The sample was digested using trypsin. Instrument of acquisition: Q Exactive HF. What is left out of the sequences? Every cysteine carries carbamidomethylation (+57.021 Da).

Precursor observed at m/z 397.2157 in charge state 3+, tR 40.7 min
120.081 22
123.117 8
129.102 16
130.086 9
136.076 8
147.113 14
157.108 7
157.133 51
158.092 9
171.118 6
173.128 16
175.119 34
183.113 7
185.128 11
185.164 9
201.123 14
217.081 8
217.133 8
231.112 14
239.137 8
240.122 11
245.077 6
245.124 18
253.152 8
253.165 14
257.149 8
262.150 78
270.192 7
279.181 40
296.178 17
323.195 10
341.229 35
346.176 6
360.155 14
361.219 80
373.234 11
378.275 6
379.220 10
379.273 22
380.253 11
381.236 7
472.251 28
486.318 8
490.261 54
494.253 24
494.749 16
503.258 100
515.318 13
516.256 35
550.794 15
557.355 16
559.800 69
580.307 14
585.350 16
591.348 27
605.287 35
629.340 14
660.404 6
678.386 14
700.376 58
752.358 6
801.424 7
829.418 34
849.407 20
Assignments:
  175.119 y1 +R
  262.150 y2 +S
  490.261 y4 +LD
  849.407 y7 +EMV
  503.258 y8++ +R
  559.800 y9++ +L
  185.128 b2 +AL
  341.229 b3 +R
  171.118 b3++
  700.376 b6 +EMV
  157.108 y1-H2O
  158.092 y1-NH3
  245.124 y2-NH3
  360.155 y3-NH3
  472.251 y4-H2O
  494.253 y8-H2O++
  494.749 y8-NH3++
  550.794 y9-H2O++
  157.133 a2
  270.192 internal LR
  516.256 internal REMV
Putative peptide: ALREMVLDSR - 80%
Neutral mass: 1188.625 Da